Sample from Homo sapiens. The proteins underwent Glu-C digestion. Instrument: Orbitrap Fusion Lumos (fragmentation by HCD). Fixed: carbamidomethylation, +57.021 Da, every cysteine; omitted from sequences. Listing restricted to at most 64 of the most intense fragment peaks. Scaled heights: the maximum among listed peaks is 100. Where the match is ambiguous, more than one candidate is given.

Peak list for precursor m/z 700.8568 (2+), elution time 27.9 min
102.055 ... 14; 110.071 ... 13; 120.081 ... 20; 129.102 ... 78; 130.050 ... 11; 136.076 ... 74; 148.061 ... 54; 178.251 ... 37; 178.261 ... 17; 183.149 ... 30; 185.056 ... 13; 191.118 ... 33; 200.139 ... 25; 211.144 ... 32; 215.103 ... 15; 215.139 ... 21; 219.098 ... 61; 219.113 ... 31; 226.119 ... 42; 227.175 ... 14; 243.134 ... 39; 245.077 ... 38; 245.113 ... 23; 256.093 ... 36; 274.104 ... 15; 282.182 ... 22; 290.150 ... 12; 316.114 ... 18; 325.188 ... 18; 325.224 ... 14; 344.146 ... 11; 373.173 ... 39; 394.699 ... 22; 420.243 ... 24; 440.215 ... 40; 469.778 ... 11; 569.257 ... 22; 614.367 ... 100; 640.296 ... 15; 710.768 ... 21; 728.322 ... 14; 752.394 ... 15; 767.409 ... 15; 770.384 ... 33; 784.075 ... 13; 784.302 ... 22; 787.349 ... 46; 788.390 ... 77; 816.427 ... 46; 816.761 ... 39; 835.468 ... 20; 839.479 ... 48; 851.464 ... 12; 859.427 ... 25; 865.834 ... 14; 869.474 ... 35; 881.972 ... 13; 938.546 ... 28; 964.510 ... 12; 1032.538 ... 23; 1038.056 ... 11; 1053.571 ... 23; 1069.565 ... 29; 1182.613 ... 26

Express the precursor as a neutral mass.
1399.699 Da, the result of (m/z minus 1.00728) times 2.

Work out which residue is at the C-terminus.
Glutamate (E).

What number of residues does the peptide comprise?
13 amino acid residues.

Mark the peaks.
imm E at 102.055, imm F at 120.081, y1-H2O at 130.050, y1 at 148.061, a2 at 191.118, y2 at 219.098, b2 at 219.113, b3 at 290.150, DEA internal at 316.114, VPQ internal at 325.188, KPV internal at 325.224, VDE internal at 344.146, b8^2 at 420.243, PQVD internal at 440.215, b9^2 at 469.778, PQVDE internal at 569.257, b6 at 614.367, PQVDEA internal at 640.296, y7 at 787.349, b8 at 839.479, b9 at 938.546, b10 at 1053.571, b11 at 1182.613

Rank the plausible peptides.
{"AFAKPVPQVDEAE": "99%"}

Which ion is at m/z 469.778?
The ion b9^2 accounts for m/z 469.778: the first 9 residues (AFAKPVPQV), charge 2+.